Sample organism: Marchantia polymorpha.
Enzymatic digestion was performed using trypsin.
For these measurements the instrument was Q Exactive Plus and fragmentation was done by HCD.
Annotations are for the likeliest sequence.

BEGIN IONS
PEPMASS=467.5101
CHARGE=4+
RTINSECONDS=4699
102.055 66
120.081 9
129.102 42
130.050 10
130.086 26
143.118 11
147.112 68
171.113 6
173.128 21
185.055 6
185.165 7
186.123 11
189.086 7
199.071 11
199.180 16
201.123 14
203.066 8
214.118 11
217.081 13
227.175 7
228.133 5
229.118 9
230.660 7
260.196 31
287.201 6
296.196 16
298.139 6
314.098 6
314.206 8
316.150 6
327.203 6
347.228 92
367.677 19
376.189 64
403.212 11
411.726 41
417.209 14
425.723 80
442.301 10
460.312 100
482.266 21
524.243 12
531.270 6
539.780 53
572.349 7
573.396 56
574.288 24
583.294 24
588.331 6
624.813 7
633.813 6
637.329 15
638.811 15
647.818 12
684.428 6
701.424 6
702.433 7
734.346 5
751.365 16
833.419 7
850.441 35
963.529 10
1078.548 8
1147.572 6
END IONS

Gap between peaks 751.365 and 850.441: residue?
Taking the difference yields 99.076, in agreement with valine (V), residue mass 99.068.

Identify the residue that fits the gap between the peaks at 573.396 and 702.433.
Difference 129.037, in line with glutamate (E) (residue mass 129.043).

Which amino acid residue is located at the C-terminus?
K, lysine.

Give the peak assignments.
147.11 -> y1+; 260.20 -> y2+; 347.23 -> y3+; 460.31 -> y4+; 230.66 -> y4++; 573.40 -> y5+; 287.20 -> y5++; 702.43 -> y6+; 524.24 -> b4+; 637.33 -> b5+; 751.37 -> b6+; 376.19 -> b6++; 850.44 -> b7+; 425.72 -> b7++; 963.53 -> b8+; 482.27 -> b8++; 1078.55 -> b9+; 539.78 -> b9++; 583.29 -> b10++; 647.82 -> b11++; 129.10 -> y1-H2O+; 130.09 -> y1-NH3+; 442.30 -> y4-H2O+; 684.43 -> y6-H2O+; 734.35 -> b6-NH3+; 367.68 -> b6-NH3++; 833.42 -> b7-NH3+; 417.21 -> b7-NH3++; 531.27 -> b9-NH3++; 1147.57 -> b10-H2O+; 574.29 -> b10-H2O++; 638.81 -> b11-H2O++; 173.13 -> internal LS-CO; 185.06 -> internal DS-H2O; 186.12 -> internal NV-CO; 189.09 -> internal SE-CO; 199.07 -> internal SE-H2O; 199.18 -> internal LL-CO; 201.12 -> internal LS; 203.07 -> internal DS; 214.12 -> internal NV; 217.08 -> internal SE; 227.18 -> internal LL; 228.13 -> internal IN; 229.12 -> internal ID; 296.20 -> internal LLS-H2O; 298.14 -> internal IDS-H2O; 314.21 -> internal LLS; 316.15 -> internal IDS; 327.20 -> internal INV; 102.06 -> imm. E

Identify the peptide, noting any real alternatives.
* KEEHINVIDSELLSLK, 0.99

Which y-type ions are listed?
y1, y2, y3, y4, y5 and y6.